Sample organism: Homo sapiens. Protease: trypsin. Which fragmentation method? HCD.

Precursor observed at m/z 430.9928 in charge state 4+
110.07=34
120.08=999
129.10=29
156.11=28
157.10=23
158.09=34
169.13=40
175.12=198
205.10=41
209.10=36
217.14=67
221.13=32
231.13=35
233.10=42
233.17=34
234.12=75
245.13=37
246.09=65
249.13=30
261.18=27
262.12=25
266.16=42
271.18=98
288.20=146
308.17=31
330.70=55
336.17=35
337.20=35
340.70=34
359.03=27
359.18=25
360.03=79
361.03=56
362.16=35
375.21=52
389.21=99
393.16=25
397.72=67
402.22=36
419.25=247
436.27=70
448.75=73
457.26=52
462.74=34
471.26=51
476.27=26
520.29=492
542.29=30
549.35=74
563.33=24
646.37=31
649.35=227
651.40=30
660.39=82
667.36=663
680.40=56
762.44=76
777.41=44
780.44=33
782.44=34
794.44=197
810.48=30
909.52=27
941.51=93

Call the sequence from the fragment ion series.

With a charge of 4+, the precursor at m/z 430.9928 amounts to 1719.942 Da as a neutral molecule.

y ladder, starting at 19.018 for water plus a proton, read from the C-terminus:
y1 175.12: +156.10 = R
y2 288.20: +113.08 = L/I
y3 419.25: +131.05 = M
y4 520.29: +101.04 = T
y5 667.36: +147.07 = F
y6 780.44: +113.08 = L/I
How far from the last y ion to MH+? 940.51 = an unassigned stretch

In the b series, reading runs from the N-terminus and begins at a proton (1.007):
b2 266.16: +265.15 = possibly H + K (order not shown)
b3 337.20: +71.04 = A
b4 436.27: +99.07 = V
b5 549.35: +113.08 = L/I
b6 680.40: +131.05 = M
b7 794.44: +114.04 = N
b8 941.51: +147.07 = F

Putting the steps together: (265.15 Da)AVLMNFLFTMLR. This is not a full sequence. L is written for L/I.

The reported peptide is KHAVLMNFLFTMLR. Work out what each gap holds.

265.15 = KH (calculated 265.154)
Its calculated mass is 1719.932 Da, and the precursor gives 1719.942.

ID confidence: 99%
What each peak is:
m/z 110.07: imm. H
m/z 120.08: imm. F
m/z 158.09: y1-NH3
m/z 175.12: y1
m/z 205.10: internal TM-CO
m/z 209.10: internal HA
m/z 217.14: internal LM-CO
m/z 233.10: internal TM
m/z 234.12: internal NF-CO
m/z 245.13: internal LM
m/z 246.09: internal MN
m/z 249.13: b2-NH3
m/z 262.12: internal NF
m/z 266.16: b2
m/z 271.18: y2-NH3
m/z 288.20: y2
m/z 308.17: internal HAV
m/z 337.20: b3
m/z 340.70: b6^2
m/z 359.18: internal LMN
m/z 389.21: b7-NH3^2
m/z 393.16: internal MNF
m/z 397.72: b7^2
m/z 402.22: y3-NH3
m/z 419.25: y3
m/z 436.27: b4
m/z 462.74: b8-NH3^2
m/z 471.26: b8^2
m/z 520.29: y4
m/z 549.35: b5
m/z 649.35: y5-H2O
m/z 667.36: y5
m/z 680.40: b6
m/z 762.44: y6-H2O
m/z 777.41: b7-NH3
m/z 780.44: y6
m/z 794.44: b7
m/z 941.51: b8